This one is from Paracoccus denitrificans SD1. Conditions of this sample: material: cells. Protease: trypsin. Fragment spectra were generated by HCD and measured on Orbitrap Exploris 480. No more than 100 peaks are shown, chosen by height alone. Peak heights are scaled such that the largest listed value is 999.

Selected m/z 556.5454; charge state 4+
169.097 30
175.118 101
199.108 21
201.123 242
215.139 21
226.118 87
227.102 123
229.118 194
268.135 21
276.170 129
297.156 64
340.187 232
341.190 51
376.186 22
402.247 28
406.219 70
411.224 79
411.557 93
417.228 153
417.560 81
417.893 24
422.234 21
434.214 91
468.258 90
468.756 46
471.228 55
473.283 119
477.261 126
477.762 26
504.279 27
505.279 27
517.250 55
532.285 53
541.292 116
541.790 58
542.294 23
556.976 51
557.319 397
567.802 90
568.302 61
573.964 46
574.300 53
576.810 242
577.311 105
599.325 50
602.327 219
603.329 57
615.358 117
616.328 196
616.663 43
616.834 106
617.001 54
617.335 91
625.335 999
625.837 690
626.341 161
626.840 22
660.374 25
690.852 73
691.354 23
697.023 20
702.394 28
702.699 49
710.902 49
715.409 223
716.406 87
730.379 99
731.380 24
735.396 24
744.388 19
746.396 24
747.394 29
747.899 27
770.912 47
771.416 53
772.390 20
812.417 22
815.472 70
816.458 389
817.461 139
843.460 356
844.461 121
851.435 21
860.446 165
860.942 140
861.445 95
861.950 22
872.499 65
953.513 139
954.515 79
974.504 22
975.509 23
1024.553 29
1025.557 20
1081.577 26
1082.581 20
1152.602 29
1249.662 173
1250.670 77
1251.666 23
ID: VEFKPELMPAGAHTIEAQVR (prob. 0.99)
Calculated monoisotopic mass: 2222.1518 Da | Precursor mass error: +0.3 ppm | Explained intensity: 85% | Bond coverage: 16 of 19 | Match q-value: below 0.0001 | Order taken from the database: V1-E2, P5-E6, Q18-V19
What each peak is: 175.118 = y1, 402.247 = y3, 473.283 = y4, 602.327 = y5, 715.409 = y6, 816.458 = y7, 953.513 = y8, 477.261 = y8(2+), 1024.553 = y9, 1081.577 = y10, 541.292 = y10(2+), 1152.602 = y11, 576.810 = y11(2+), 1249.662 = y12, 625.335 = y12(2+), 417.228 = y12(3+), 690.852 = y13(2+), 747.394 = y14(2+), 860.446 = y16(2+), 573.964 = y16(3+), 229.118 = b2, 376.186 = b3, 504.279 = b4, 730.379 = b6, 843.460 = b7, 422.234 = b7(2+), 974.504 = b8, 468.258 = y8-18(2+), 532.285 = y10-18(2+), 567.802 = y11-18(2+), 616.328 = y12-18(2+), 851.435 = y16-18(2+), 201.123 = a2, 815.472 = a7, 169.097 = int. PA, 199.108 = int. PE-28, 215.139 = int. TI, 226.118 = int. PAG, 227.102 = int. PE, 276.170 = int. FK, 297.156 = int. PAGA, 340.187 = int. PEL, 434.214 = int. PAGAH, 471.228 = int. PELM, 341.190 = int. PEL 13C, 417.560 = y12(3+) 13C, 417.893 = y12(3+) 13C2, 468.756 = y8-18(2+) 13C, 477.762 = y8(2+) 13C, 541.790 = y10(2+) 13C, 542.294 = y10(2+) 13C2, 568.302 = y11-18(2+) 13C, 574.300 = y16(3+) 13C, 577.311 = y11(2+) 13C, 603.329 = y5 13C, 616.834 = y12-18(2+) 13C, 617.335 = y12-18(2+) 13C2, 625.837 = y12(2+) 13C, 626.341 = y12(2+) 13C2, 626.840 = y12(2+) 13C3, 691.354 = y13(2+) 13C, 716.406 = y6 13C, 731.380 = b6 13C, 747.899 = y14(2+) 13C, 817.461 = y7 13C, 844.461 = b7 13C, 860.942 = y16(2+) 13C, 861.445 = y16(2+) 13C2, 861.950 = y16(2+) 13C3, 954.515 = y8 13C, 975.509 = b8 13C, 1025.557 = y9 13C, 1082.581 = y10 13C, 1250.670 = y12 13C, 1251.666 = y12 13C2